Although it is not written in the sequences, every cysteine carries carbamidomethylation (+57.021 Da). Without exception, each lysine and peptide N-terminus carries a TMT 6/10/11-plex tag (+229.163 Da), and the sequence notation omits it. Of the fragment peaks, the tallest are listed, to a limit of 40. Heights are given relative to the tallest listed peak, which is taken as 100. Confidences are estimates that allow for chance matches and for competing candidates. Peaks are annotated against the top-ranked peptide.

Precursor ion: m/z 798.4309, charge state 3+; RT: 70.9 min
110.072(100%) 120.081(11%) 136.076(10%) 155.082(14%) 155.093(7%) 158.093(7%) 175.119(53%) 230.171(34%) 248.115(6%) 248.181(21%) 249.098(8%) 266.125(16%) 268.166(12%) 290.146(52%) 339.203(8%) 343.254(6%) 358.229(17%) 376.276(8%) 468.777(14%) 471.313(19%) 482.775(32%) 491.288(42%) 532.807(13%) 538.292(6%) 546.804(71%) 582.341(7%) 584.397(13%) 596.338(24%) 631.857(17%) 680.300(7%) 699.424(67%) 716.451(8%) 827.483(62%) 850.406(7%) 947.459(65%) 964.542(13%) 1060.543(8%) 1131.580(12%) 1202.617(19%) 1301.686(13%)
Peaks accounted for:
| m/z | ion |
|---|---|
| 110.072 | imm. H |
| 120.081 | imm. F |
| 155.082 | internal PG |
| 158.093 | y1-NH3+ |
| 175.119 | y1+ |
| 230.171 | cleaved tag |
| 266.125 | internal QH |
| 268.166 | internal IPG |
| 290.146 | y2+ |
| 339.203 | internal AIPG |
| 358.229 | b1+ |
| 471.313 | b2+ |
| 482.775 | b6++ |
| 538.292 | b7-NH3++ |
| 546.804 | b7++ |
| 584.397 | b3+ |
| 596.338 | b8++ |
| 631.857 | b9++ |
| 680.300 | y6+ |
| 699.424 | b4+ |
| 827.483 | b5+ |
| 850.406 | y8+ |
| 947.459 | y9+ |
| 964.542 | b6+ |
| 1060.543 | y10+ |
| 1131.580 | y11+ |
| 1202.617 | y12+ |
| 1301.686 | y13+ |
Top hit: QLLDQHQVAAIPGIAFGDDR
P(correct): 99%
Modified residues: only the fixed ones
Theoretical neutral mass: 2392.2702 Da
Error: +0.3 ppm
Matched intensity: 84%
Cleavages seen: 15 of 19
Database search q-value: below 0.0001
From protein: Aminotransferase (Synpcc7942_2545, Q31K44)
Organism: Synechococcus elongatus

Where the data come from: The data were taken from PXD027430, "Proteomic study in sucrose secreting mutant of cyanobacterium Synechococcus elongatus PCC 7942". Sample: Synechococcus elongatus PCC 7942 = FACHB-805. Recorded for this sample: strain: PCC 7942. Proteolysis was carried out with trypsin. Recorded on Q Exactive HF.